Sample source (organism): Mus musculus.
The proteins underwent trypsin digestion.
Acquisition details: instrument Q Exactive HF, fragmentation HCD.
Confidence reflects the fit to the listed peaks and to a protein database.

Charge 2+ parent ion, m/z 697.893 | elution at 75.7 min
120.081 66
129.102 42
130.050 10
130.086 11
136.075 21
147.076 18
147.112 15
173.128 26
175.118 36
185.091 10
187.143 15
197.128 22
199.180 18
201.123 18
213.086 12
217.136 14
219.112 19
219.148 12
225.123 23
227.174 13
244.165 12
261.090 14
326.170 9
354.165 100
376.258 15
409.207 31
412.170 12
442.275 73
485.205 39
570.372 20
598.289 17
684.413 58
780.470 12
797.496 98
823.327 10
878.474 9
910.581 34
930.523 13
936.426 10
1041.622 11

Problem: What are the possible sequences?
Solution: (pyro)-QLEMILNKPGLR
Match probability: 0.99
Next best: none close

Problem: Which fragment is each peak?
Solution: 175.118 = y1 +R | 442.275 = y4 +PGL | 570.372 = y5 +K | 684.413 = y6 +N | 797.496 = y7 +L | 910.581 = y8 +I | 1041.622 = y9 +M | 225.123 = b2 +(pyro)-QL | 354.165 = b3 +E | 485.205 = b4 +M | 598.289 = b5 +I | 780.470 = y7-NH3 | 197.128 = a2 | 326.170 = a3 | 199.180 = internal IL-CO | 227.174 = internal IL | 261.090 = internal EM

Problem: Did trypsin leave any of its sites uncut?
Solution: No site was missed.

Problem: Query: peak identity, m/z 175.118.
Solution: m/z 175.118 is assigned as y1, that is, the last residue (R), charge 1+.

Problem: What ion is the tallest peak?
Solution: m/z 354.165 corresponds to b3, i.e. the first 3 residues (QLE), charge 1+.